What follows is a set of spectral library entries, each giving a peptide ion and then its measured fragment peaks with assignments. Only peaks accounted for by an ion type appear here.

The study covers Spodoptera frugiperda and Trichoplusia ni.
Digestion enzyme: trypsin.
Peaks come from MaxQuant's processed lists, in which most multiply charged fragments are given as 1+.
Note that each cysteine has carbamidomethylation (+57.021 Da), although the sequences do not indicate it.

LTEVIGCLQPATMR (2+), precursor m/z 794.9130
133.0432 4 immonium C(cam)
158.0925 3 y1-NH3
169.0972 3 int PA
175.1190 16 y1
185.1649 7 int VI-CO
187.1441 11 a2
197.1285 37 b2-H2O
201.1234 10 int EV-CO
213.0870 5 int TE-H2O
213.1597 4 int VI
215.1391 17 b2
218.0592 4 int GC
229.1181 9 int EV
231.0974 12 int TE
242.1495 3 int LQ
306.1610 4 y2
312.1558 3 int TEV-H2O
326.1708 45 b3-H2O
330.1661 16 int TEV
331.1414 8 int IGC
344.1815 27 b3
407.2057 3 y3
415.2561 13 a4
425.2402 6 b4-H2O
443.2511 16 b4
558.2706 12 y5-NH3
575.2972 44 y5
686.3297 5 y6-NH3
703.3545 14 y6
816.4410 13 y7
976.4694 18 y8
1016.4736 4 y9-NH3
1033.4908 100 y9
1146.5753 55 y10
1245.6447 11 y11
1374.6869 7 y12
P(correct): 99%

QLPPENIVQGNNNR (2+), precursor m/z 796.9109
175.1192 4 y1
195.1128 3 int PP
199.1080 2 int PE-CO
214.1551 14 a2
224.1395 4 b2-H2O
227.1027 4 int PE
242.1502 4 b2
322.1755 1 b3-NH3
324.1554 4 int PPE
339.2029 3 b3
341.1454 4 int PEN
438.1967 5 int PPEN
454.2291 3 int PENI
517.2499 1 y4
551.2856 6 int PPENI
574.2693 9 y5
650.3527 3 int PPENIV
667.3337 1 y12-H2O^2
685.3029 2 y6-NH3
702.3272 11 y6
801.3964 16 y7
914.4799 4 y8
1011.4991 1 y9-NH3
1028.5231 8 y9
1140.5468 1 y10-NH3
1157.5658 5 y10
1237.5955 4 y11-NH3
1254.6193 25 y11
1334.6483 10 y12-NH3
1351.6713 100 y12
P(correct): 99%

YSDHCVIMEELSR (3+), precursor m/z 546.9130
110.0717 25 immonium H
133.0432 11 immonium C(cam)
136.0759 100 immonium Y
158.0926 14 y1-NH3
173.1287 6 int LS-CO
175.1192 44 y1
201.1235 9 int LS
233.0953 8 b2-H2O
245.1246 13 y2-NH3
261.0899 11 int ME
262.1513 22 y2
358.2078 6 y3-NH3
375.2353 27 y3
390.1332 11 int MEE
475.1927 7 a4
486.2650 8 y4-H2O
500.1556 7 int SDHC
503.1882 7 b4
504.2778 39 y4
615.3088 15 y5-H2O
633.3207 56 y5
635.2224 11 a5
663.2185 32 b5
734.2933 47 a6
762.2869 36 b6
764.3625 65 y6
847.3815 13 a7
875.3694 15 b7
877.4522 22 y7
P(correct): 99%